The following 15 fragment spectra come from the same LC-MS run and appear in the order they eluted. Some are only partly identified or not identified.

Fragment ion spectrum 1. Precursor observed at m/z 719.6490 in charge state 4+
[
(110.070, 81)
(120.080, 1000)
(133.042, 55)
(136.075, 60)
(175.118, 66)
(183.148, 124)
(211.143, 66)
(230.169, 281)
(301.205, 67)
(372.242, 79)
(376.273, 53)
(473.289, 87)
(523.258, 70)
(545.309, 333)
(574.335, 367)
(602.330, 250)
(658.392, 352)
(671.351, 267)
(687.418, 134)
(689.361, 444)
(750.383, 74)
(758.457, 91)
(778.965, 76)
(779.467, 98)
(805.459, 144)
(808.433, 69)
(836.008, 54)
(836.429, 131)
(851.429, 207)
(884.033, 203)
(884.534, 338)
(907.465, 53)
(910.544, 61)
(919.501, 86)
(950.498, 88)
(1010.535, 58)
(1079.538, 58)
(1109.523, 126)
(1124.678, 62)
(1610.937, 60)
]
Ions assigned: 376.273 (y1+), 574.335 (y3+), 687.418 (y4+), 758.457 (y5+), 1124.678 (y9+), 778.965 (y12++), 884.033 (y14++), 301.205 (b1+), 372.242 (b2+), 473.289 (b3+), 602.330 (b4+), 689.361 (b5+), 836.429 (b6+), 907.465 (b7+), 1109.523 (b9+), 910.544 (y7-H2O+), 671.351 (b5-H2O+), 808.433 (a6+), 183.148 (internal PI-CO), 211.143 (internal PI), 120.080 (imm F), 136.075 (imm Y), 230.169 (intact tag), 779.467 (y12++ isotope), 884.534 (y14++ isotope)
Peptide call: (tmt)-AATESFASDPILYRPVAVALDT(-h2o)K(tmt), low, 60%; or (tmt)-AATESFASDPILYRPVAVALD(-h2o)TK(tmt), very low, 30%
Localization is not certain.

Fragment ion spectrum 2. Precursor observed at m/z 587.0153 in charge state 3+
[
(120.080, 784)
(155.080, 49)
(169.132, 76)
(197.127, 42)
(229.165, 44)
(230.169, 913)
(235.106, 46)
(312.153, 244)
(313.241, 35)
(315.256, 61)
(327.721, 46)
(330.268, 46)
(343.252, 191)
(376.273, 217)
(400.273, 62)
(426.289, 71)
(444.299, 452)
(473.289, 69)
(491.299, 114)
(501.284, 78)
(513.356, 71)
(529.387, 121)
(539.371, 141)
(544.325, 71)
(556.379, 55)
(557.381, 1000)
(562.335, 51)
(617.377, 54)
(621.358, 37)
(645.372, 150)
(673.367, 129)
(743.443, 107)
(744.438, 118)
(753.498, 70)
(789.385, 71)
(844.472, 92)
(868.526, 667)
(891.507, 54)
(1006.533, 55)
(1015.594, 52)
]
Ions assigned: 376.273 (y1+), 491.299 (y2+), 562.335 (y3+), 645.372 (y4+), 744.438 (y5+), 891.507 (y6+), 1006.533 (y7+), 343.252 (b1+), 444.299 (b2+), 557.381 (b3+), 753.498 (b5+), 868.526 (b6+), 1015.594 (b7+), 473.289 (y2-H2O+), 544.325 (y3-H2O+), 426.289 (b2-H2O+), 539.371 (b3-H2O+), 315.256 (a1+), 529.387 (a3+), 155.080 (internal T(-h2o)A), 169.132 (internal PV-CO), 197.127 (internal PV), 312.153 (internal PVD), 120.080 (imm F), 230.169 (intact tag)
Peptide call: (tmt)-ITLPVDFVT(-h2o)ADK(tmt), fairly high, 85%

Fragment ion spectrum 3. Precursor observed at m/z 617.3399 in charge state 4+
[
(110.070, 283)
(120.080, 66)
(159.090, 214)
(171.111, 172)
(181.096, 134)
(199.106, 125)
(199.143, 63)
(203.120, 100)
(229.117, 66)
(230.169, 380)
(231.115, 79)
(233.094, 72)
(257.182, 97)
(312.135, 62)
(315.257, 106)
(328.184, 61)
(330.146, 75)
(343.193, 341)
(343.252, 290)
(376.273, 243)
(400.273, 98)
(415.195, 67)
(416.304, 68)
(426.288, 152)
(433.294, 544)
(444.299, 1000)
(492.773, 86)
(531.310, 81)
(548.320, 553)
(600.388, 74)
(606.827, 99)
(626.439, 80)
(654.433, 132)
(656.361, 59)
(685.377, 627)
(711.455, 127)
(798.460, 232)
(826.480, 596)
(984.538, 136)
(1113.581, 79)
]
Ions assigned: 376.273 (y1+), 433.294 (y2+), 548.320 (y3+), 685.377 (y4+), 343.193 (y4++), 798.460 (y5+), 984.538 (y6+), 492.773 (y6++), 1113.581 (y7+), 606.827 (y8++), 656.361 (y9++), 343.252 (b1+), 444.299 (b2+), 654.433 (b4+), 711.455 (b5+), 826.480 (b6+), 426.288 (b2-H2O+), 315.257 (a1+), 416.304 (a2+), 626.439 (a4+), 171.111 (internal IG), 181.096 (internal TP-H2O), 199.106 (internal TP), 199.143 (internal VV), 203.120 (internal MV-CO), 229.117 (internal VE), 231.115 (internal MV), 233.094 (internal TM), 312.135 (internal PTM-H2O), 328.184 (internal VVE), 330.146 (internal PTM), 415.195 (internal VEW), 110.070 (imm H), 159.090 (imm W), 230.169 (intact tag)
Peptide call: (tmt)-LTPIGDPTMVVEWLHDGK(tmt), high, 99%

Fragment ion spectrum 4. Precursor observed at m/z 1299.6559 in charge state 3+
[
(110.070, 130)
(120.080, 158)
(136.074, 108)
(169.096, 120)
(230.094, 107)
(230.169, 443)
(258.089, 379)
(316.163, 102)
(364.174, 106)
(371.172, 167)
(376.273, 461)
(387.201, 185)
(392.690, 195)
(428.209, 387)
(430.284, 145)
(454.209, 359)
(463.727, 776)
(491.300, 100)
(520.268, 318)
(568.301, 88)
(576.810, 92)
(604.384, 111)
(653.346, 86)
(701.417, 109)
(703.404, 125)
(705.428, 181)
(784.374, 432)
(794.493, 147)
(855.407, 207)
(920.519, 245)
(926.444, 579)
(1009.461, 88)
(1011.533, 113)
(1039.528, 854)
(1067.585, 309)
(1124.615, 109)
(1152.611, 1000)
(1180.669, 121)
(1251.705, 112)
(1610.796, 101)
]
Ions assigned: 376.273 (y1+), 491.300 (y2+), 604.384 (y3+), 705.428 (y4+), 920.519 (y6+), 1067.585 (y7+), 1180.669 (y8+), 1251.705 (y9+), 1610.796 (y12+), 568.301 (b3+), 784.374 (b5+), 392.690 (b5++), 855.407 (b6+), 428.209 (b6++), 926.444 (b7+), 463.727 (b7++), 1039.528 (b8+), 520.268 (b8++), 1152.611 (b9+), 576.810 (b9++), 1011.533 (a8+), 1124.615 (a9+), 169.096 (internal PA), 230.094 (internal PC(cam)-CO), 258.089 (internal PC(cam)), 316.163 (internal PAF), 371.172 (internal LPC(cam)), 387.201 (internal PAFA), 110.070 (imm H), 120.080 (imm F), 136.074 (imm Y), 230.169 (intact tag)
Peptide call: (tmt)-SHNTDAALLPC(cam)ITYPAFALDDEALFSQTLDK(tmt) isolated at M+1, high, 99%

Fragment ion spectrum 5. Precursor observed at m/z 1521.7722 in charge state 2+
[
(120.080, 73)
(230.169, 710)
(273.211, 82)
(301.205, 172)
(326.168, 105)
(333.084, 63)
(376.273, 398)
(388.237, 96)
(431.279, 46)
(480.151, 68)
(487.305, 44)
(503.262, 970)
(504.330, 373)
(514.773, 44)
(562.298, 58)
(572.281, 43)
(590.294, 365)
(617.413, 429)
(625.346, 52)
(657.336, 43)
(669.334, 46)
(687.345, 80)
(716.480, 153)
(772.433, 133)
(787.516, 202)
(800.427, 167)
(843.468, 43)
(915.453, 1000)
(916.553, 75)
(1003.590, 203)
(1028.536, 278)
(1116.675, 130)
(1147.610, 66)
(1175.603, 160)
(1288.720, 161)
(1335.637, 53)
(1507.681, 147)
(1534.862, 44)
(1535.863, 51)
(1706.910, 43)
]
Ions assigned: 376.273 (y1+), 504.330 (y2+), 617.413 (y3+), 716.480 (y4+), 787.516 (y5+), 916.553 (y6+), 1003.590 (y7+), 1116.675 (y8+), 1288.720 (y10+), 1534.862 (y12+), 1706.910 (y14+), 301.205 (b1+), 388.237 (b2+), 503.262 (b3+), 590.294 (b4+), 687.345 (b5+), 800.427 (b6+), 915.453 (b7+), 1028.536 (b8+), 1175.603 (b9+), 1335.637 (b10+), 1507.681 (b12+), 487.305 (y2-NH3+), 572.281 (b4-H2O+), 669.334 (b5-H2O+), 273.211 (a1+), 562.298 (a4+), 772.433 (a6+), 1147.610 (a9+), 326.168 (internal PID), 333.084 (internal C(cam)GD), 480.151 (internal FC(cam)GD), 120.080 (imm F), 230.169 (intact tag), 1535.863 (y12+ isotope)
Peptide call: (tmt)-ASDSPIDLFC(cam)GDFVGDISEAVIQK(tmt) isolated at M+1, high, 99%

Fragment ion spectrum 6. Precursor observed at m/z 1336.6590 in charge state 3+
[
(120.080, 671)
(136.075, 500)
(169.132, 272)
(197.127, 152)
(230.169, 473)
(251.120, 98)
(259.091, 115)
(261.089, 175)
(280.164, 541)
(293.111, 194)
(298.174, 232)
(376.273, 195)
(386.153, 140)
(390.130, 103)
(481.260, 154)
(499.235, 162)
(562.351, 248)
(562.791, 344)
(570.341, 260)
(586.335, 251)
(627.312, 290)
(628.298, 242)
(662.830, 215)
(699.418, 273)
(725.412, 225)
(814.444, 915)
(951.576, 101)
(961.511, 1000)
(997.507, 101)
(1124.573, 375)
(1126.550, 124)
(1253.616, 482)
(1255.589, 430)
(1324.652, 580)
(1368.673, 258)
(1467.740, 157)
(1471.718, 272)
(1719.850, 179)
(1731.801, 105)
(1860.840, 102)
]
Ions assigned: 376.273 (y1+), 1731.801 (b13+), 1860.840 (b14+), 120.080 (imm F), 230.169 (intact tag)
Peptide call: (tmt)-QLSSQAHDEFETEEK(tmt)GQQEEM(ox)LPLDQEK(tmt) isolated at M+1, low, 45%; or (tmt)-QLSSQAHDEFETEEK(tmt)GQQEEMLP(ox)LDQEK(tmt) isolated at M+1, very low, 10%
Localization is not certain.

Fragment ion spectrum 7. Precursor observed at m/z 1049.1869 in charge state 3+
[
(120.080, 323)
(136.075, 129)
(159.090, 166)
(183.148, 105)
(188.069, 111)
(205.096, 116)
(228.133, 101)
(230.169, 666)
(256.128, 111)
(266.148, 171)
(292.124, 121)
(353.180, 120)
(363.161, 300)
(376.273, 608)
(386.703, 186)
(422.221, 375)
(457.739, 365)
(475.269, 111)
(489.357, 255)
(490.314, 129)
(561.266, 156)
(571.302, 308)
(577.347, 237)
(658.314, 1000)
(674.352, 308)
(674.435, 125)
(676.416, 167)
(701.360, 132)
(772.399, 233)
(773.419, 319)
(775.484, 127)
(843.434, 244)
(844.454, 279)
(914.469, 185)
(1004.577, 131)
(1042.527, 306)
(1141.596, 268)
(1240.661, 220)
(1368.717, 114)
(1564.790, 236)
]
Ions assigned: 205.096 (y1+), 561.266 (y5+), 658.314 (y6+), 475.269 (b3+), 701.360 (b5+), 772.399 (b6+), 843.434 (b7+), 914.469 (b8+), 1042.527 (b9+), 1141.596 (b10+), 1240.661 (b11+), 1368.717 (b12+), 256.128 (internal PAS), 266.148 (internal PPA), 353.180 (internal PPAS), 120.080 (imm F), 159.090 (imm W), 230.169 (intact tag)
Peptide call: (tmt)-GSTPEAAAQVVQWVSFADSDIVPPASTW, fairly high, 90%

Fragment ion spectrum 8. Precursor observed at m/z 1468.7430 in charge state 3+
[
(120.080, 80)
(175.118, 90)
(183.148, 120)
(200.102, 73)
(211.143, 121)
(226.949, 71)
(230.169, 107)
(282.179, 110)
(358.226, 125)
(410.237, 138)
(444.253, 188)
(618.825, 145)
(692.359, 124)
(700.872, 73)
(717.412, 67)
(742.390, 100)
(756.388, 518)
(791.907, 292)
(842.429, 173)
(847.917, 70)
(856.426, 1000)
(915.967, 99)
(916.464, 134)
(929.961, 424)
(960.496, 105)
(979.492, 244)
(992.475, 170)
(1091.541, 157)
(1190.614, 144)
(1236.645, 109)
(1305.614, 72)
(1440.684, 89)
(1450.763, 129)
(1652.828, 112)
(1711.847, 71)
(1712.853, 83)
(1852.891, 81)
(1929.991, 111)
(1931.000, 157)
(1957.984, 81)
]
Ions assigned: 175.118 (y1+), 444.253 (y4+), 992.475 (y9+), 1091.541 (y10+), 1190.614 (y11+), 1450.763 (y13+), 1652.828 (y15+), 1852.891 (y17+), 358.226 (b1+), 1236.645 (b9+), 618.825 (b9++), 692.359 (b10++), 756.388 (b11++), 791.907 (b12++), 1711.847 (b13+), 856.426 (b13++), 929.961 (b14++), 1957.984 (b15+), 979.492 (b15++), 410.237 (b5-NH3++), 847.917 (b13-NH3++), 1929.991 (a15+), 183.148 (internal PI-CO), 200.102 (internal QA), 211.143 (internal PI), 282.179 (internal PIA), 120.080 (imm F), 230.169 (intact tag), 1712.853 (b13+ isotope), 1931.000 (a15+ isotope)
Peptide call: (tmt)-QPRPQEAAEFQAEFVPIAQLAAESDFIVVSC(cam)SLTPATR isolated at M+1, medium, 75%; or (tmt)-QPRPQEAAEFQAEFVPIAQ(deam)LAAESDFIVVSC(cam)SLTPATR, very low, 15%
A deamidated peptide is hard to tell from a heavier isotope of the unmodified one.

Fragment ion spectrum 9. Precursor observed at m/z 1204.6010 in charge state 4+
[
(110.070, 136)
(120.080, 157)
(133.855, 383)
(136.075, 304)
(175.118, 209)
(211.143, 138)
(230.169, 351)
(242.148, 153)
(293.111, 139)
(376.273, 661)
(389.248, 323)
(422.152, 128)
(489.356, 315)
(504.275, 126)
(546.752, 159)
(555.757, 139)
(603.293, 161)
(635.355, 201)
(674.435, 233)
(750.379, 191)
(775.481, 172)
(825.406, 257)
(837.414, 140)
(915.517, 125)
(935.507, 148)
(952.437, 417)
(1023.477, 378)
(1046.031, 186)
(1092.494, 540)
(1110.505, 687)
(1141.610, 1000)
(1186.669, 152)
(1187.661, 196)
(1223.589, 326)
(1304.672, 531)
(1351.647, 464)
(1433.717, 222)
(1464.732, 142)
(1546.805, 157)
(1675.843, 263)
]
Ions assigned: 175.118 (y1+), 389.248 (y3+), 504.275 (y4+), 915.517 (y8+), 1141.610 (y10+), 1304.672 (y11+), 1433.717 (y12+), 1546.805 (y13+), 1675.843 (y14+), 635.355 (b3+), 750.379 (b4+), 837.414 (b5+), 952.437 (b6+), 1023.477 (b7+), 1110.505 (b8+), 1223.589 (b9+), 1351.647 (b10+), 1464.732 (b11+), 1092.494 (b8-H2O+), 211.143 (internal PL), 242.148 (internal LQ), 293.111 (internal YE), 422.152 (internal YEE), 120.080 (imm F), 136.075 (imm Y), 230.169 (intact tag)
Peptide call: (tmt)-IYEDSDASLQLQGFYEEVANPLLTNVELEYPENAILDLTR isolated at M+1, fairly high, 85%

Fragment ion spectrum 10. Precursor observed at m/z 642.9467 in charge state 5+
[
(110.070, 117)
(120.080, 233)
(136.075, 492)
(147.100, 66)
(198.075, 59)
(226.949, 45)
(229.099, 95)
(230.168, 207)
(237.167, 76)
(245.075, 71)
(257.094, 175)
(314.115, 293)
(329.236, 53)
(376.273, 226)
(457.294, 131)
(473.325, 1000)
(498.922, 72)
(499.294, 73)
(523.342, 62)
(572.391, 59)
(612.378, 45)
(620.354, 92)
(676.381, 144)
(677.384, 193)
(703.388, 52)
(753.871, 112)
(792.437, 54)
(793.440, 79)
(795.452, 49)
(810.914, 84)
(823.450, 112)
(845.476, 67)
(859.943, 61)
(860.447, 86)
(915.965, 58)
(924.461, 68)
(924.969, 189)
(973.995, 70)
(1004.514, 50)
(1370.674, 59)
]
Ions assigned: 376.273 (y1+), 473.325 (y2+), 237.167 (y2++), 572.391 (y3+), 795.452 (y12++), 329.236 (b1+), 457.294 (b2+), 620.354 (b3+), 792.437 (b5+), 753.871 (b11++), 859.943 (b13++), 924.461 (b14++), 973.995 (b15++), 703.388 (b4-H2O+), 915.965 (b14-NH3++), 245.075 (internal DE), 110.070 (imm H), 136.075 (imm Y), 230.168 (intact tag), 793.440 (b5+ isotope), 860.447 (b13++ isotope), 924.969 (b14++ isotope)
Peptide call: (tmt)-VQYTAYEEGVHLVEVLYDEVAVPK(tmt) isolated at M+2, high, 99%

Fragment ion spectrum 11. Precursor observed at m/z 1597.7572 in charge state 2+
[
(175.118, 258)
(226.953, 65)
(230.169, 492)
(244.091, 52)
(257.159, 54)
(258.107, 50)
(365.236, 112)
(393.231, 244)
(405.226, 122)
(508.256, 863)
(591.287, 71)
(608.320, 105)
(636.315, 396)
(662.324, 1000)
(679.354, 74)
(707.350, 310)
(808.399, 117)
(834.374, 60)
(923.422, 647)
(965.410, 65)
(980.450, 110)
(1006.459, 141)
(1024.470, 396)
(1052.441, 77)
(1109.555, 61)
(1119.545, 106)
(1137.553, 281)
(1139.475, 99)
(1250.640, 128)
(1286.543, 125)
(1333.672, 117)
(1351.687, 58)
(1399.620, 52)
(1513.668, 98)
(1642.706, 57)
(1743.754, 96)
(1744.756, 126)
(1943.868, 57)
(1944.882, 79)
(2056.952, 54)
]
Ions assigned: 175.118 (y1+), 405.226 (y3+), 591.287 (y5+), 662.324 (y6+), 834.374 (y8+), 965.410 (y9+), 1052.441 (y10+), 1139.475 (y11+), 1286.543 (y12+), 1399.620 (y13+), 1513.668 (y14+), 1642.706 (y15+), 1743.754 (y16+), 1943.868 (y18+), 2056.952 (y19+), 393.231 (b1+), 508.256 (b2+), 636.315 (b3+), 707.350 (b4+), 808.399 (b5+), 923.422 (b6+), 1024.470 (b7+), 1137.553 (b8+), 1250.640 (b9+), 1351.687 (b10+), 257.159 (y2-NH3+), 1006.459 (b7-H2O+), 1119.545 (b8-H2O+), 1333.672 (b10-H2O+), 365.236 (a1+), 608.320 (a3+), 679.354 (a4+), 1109.555 (a8+), 244.091 (internal DQ), 258.107 (internal AGE), 230.169 (intact tag), 1744.756 (y16+ isotope), 1944.882 (y18+ isotope)
Peptide call: (tmt)-YDQATDTILTVTENIFSSMGDAGEMVR isolated at M+1, high, 99%

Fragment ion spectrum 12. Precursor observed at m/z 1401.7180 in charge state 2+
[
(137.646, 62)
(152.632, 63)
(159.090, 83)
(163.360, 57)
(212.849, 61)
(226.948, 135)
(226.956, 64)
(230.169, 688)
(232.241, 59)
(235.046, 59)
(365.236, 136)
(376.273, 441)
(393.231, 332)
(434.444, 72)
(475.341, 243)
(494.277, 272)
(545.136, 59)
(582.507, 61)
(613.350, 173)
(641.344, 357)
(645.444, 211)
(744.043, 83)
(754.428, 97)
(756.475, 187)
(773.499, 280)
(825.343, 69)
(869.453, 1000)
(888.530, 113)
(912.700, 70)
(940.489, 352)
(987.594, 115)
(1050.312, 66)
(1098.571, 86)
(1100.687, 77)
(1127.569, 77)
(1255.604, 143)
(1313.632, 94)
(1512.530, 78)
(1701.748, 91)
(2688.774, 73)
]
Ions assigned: 376.273 (y1+), 475.341 (y2+), 645.444 (y4+), 773.499 (y5+), 888.530 (y6+), 987.594 (y7+), 1100.687 (y8+), 393.231 (b1+), 494.277 (b2+), 641.344 (b3+), 754.428 (b4+), 869.453 (b5+), 940.489 (b6+), 1255.604 (b8+), 1701.748 (b12+), 756.475 (y5-NH3+), 365.236 (a1+), 613.350 (a3+), 159.090 (imm W), 230.169 (intact tag)
Peptide call: (tmt)-YTFLDAWEGMEELVDQGLVK(tmt) isolated at M+1, high, 99%

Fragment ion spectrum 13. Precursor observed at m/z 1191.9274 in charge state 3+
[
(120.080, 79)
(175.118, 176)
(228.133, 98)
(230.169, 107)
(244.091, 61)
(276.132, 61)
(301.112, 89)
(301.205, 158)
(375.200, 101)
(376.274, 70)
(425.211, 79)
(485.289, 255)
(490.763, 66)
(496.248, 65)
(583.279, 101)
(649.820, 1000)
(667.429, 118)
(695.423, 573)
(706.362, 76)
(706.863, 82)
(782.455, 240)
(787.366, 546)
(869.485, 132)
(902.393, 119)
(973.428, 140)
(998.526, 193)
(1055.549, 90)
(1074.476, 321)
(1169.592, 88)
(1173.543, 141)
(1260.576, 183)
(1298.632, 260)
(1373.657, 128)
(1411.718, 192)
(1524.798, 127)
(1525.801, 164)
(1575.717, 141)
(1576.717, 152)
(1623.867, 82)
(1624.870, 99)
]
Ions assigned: 175.118 (y1+), 425.211 (y3+), 496.248 (y4+), 583.279 (y5+), 787.366 (y7+), 902.393 (y8+), 973.428 (y9+), 1074.476 (y10+), 1173.543 (y11+), 1260.576 (y12+), 1373.657 (y13+), 1575.717 (y15+), 301.205 (b1+), 485.289 (b3+), 695.423 (b5+), 782.455 (b6+), 869.485 (b7+), 998.526 (b8+), 1055.549 (b9+), 1169.592 (b10+), 1298.632 (b11+), 1411.718 (b12+), 1524.798 (b13+), 1623.867 (b14+), 667.429 (a5+), 228.133 (internal VQ), 244.091 (internal NE), 276.132 (internal QF), 301.112 (internal EGN), 375.200 (internal VQF), 120.080 (imm F), 230.169 (intact tag), 1525.801 (b13+ isotope), 1576.717 (y15+ isotope), 1624.870 (b14+ isotope)
Peptide call: (tmt)-APSPISSEGNELLVQFVSDLSVTADGFSASYR isolated at M+1, high, 98%

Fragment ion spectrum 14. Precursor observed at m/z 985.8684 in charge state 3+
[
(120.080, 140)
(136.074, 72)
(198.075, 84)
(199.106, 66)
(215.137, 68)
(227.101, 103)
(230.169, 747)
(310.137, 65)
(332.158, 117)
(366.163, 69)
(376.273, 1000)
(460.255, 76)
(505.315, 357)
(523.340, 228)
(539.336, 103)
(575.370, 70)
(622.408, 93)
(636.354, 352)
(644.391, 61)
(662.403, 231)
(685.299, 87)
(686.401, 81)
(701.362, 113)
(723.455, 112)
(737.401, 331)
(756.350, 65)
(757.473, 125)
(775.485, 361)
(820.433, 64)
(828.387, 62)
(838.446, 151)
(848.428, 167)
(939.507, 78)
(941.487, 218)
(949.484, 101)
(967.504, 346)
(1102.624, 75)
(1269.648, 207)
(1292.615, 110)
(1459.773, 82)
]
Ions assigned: 376.273 (y1+), 539.336 (y2+), 686.401 (y3+), 1269.648 (y8+), 575.370 (b3+), 662.403 (b4+), 775.485 (b5+), 1102.624 (b8+), 1459.773 (b11+), 644.391 (b4-H2O+), 757.473 (b5-H2O+), 685.299 (internal PTELED), 120.080 (imm F), 136.074 (imm Y), 230.169 (intact tag)
Peptide call: (tmt)-VFVSLPTELEDLIPEVEEFYK(tmt) isolated at M+1, fairly high, 90%

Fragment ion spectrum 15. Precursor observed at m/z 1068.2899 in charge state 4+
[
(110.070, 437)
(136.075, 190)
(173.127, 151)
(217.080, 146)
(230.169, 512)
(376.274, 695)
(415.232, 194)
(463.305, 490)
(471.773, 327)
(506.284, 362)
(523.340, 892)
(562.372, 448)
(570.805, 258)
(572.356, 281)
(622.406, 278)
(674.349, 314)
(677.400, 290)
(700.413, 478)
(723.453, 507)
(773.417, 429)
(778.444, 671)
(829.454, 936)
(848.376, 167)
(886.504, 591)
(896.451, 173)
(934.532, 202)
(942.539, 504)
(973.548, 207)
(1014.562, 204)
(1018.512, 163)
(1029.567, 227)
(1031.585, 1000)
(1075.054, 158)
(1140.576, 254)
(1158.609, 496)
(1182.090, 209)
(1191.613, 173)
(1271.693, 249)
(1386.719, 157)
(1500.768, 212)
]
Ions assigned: 376.274 (y1+), 463.305 (y2+), 562.372 (y3+), 677.400 (y4+), 778.444 (y5+), 934.532 (y7+), 1031.585 (y8+), 1191.613 (y9+), 572.356 (b4+), 700.413 (b5+), 829.454 (b6+), 942.539 (b7+), 1029.567 (b8+), 1158.609 (b9+), 1271.693 (b10+), 1014.562 (y8-NH3+), 217.080 (internal SE), 110.070 (imm H), 230.169 (intact tag)
Peptide call: (tmt)-VGSVQELSELSETVLETLHDAMHETLC(cam)PGVTDVSK(tmt) isolated at M+1, fairly high, 90%

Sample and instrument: They suggest casein labelled with tandem mass tags (TMT) and measured in four runs, possibly as a method or standard test. The digest was prepared with trypsin. Fragmentation method: HCD.